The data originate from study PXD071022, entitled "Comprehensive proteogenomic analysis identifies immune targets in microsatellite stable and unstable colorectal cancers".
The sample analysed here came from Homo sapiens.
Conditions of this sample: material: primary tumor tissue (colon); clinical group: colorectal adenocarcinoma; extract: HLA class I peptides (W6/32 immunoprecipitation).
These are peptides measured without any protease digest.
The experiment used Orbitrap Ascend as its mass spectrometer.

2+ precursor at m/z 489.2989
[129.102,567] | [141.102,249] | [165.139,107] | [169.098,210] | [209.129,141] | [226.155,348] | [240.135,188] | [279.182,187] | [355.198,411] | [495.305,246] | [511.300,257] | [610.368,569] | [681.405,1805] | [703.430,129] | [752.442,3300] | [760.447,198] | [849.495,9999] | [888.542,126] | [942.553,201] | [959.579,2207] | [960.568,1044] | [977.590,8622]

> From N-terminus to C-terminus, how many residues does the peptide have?
Length: 10 residues.

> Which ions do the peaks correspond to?
y4 = 355.198, y5 +R = 511.300, y6 +V = 610.368, y7 +A = 681.405, y8 +A = 752.442, y9 +P = 849.495, b2 +KP = 226.155, b9 = 888.542, y3-H2O = 240.135, b2-NH3 = 209.129, b3-H2O = 279.182, b7-NH3 = 703.430, prec = 977.590, internal PA-CO = 141.102, internal PA = 169.098, internal PAAVR = 495.305

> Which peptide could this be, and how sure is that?
1. KPAAVRPPAA (confidence 0.99)

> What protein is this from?
Collagen alpha-3(VI) chain (COL6A3, P12111), residues 2948 to 2957.